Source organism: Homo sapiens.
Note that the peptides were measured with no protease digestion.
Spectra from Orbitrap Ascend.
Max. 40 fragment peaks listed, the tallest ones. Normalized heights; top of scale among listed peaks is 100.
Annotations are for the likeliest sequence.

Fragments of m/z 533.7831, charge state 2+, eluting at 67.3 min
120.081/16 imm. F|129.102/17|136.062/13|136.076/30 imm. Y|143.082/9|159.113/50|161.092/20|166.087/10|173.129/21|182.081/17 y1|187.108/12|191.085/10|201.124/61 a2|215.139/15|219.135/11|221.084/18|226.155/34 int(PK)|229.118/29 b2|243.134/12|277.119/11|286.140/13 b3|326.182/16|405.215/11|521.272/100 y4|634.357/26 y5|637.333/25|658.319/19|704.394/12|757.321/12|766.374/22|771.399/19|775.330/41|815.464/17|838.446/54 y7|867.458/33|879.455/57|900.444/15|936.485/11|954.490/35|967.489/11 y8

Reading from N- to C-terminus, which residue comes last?
Y = tyrosine.

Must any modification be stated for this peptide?
Modifications to report: none.

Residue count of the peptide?
Residue count: 9.

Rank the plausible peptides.
VEGFIPKNY, firm

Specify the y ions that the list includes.
y1, y4, y5, y7 and y8.